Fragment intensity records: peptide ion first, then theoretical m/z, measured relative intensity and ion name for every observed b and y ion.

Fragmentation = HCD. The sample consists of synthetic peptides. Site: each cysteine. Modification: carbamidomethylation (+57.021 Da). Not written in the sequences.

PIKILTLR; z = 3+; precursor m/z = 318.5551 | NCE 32
[175.119,98] = y1
[211.144,18] = b2
[288.203,42] = y2
[339.239,11] = b3
[389.251,100] = y3
[452.323,8] = b4
[502.335,59] = y4
[615.419,52] = y5
[743.514,11] = y6

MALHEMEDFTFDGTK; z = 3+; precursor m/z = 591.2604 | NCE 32
[147.113,16] = y1
[203.085,16] = b2
[248.160,11] = y2
[284.142,4] = y5^2
[291.639,5] = b5^2
[305.182,68] = y3
[316.169,1] = b3
[334.666,6] = y6^2
[357.159,1] = b6^2
[408.200,5] = y7^2
[420.209,46] = y4
[421.680,4] = b7^2
[453.228,18] = b4
[479.194,13] = b8^2
[567.277,86] = y5
[582.270,42] = b5
[603.252,3] = b10^2
[668.325,100] = y6
[713.311,21] = b6
[728.806,17] = y12^2
[785.348,4] = y13^2
[815.393,26] = y7
[820.867,6] = y14^2
[842.354,12] = b7
[930.420,19] = y8
[957.380,50] = b8
[1059.463,8] = y9
[1104.449,7] = b9
[1190.503,7] = y10
[1319.546,7] = y11

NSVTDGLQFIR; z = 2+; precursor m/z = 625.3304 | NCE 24
[175.119,9] = y1
[202.082,22] = b2
[288.203,4] = y2
[301.151,29] = b3
[402.198,7] = b4
[435.271,9] = y3
[475.259,4] = y8^2
[517.225,2] = b5
[524.793,5] = y9^2
[563.330,12] = y4
[568.309,2] = y10^2
[676.414,4] = y5
[687.331,2] = b7
[733.436,20] = y6
[848.462,31] = y7
[949.510,100] = y8
[962.458,2] = b9
[1048.579,24] = y9
[1135.611,1] = y10

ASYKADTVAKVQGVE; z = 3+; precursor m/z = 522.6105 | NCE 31
[148.060,100] = y1
[159.076,6] = b2
[247.129,6] = y2
[322.140,1] = b3
[369.177,5] = b7^2
[432.209,3] = y4
[450.235,4] = b4
[518.277,2] = b10^2
[521.272,6] = b5
[523.280,14] = y10^2
[531.277,2] = y5
[558.798,9] = y11^2
[567.811,5] = b11^2
[622.846,3] = y12^2
[631.841,7] = b12^2
[636.299,10] = b6
[659.372,9] = y6
[660.351,32] = b13^2
[704.378,3] = y13^2
[709.886,6] = b14^2
[730.409,24] = y7
[737.346,27] = b7
[829.478,2] = y8
[836.415,14] = b8
[907.452,17] = b9
[1035.547,3] = b10
[1116.589,2] = y11
[1134.615,1] = b11

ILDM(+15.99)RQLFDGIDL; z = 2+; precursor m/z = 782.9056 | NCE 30
[132.102,16] = y1
[227.175,37] = b2
[247.129,100] = y2
[342.202,9] = b3
[387.202,14] = b6^2
[443.744,11] = b7^2
[517.279,5] = b8^2
[532.261,9] = y5
[574.792,19] = b9^2
[603.303,40] = b10^2
[645.339,7] = b5
[679.330,7] = y6
[717.358,16] = b12^2
[773.397,23] = b6
[886.482,56] = b7
[920.472,7] = y8
[1033.550,44] = b8
[1148.577,30] = b9
[1205.598,84] = b10
[1318.682,30] = b11
[1338.636,18] = y11
[1433.709,11] = b12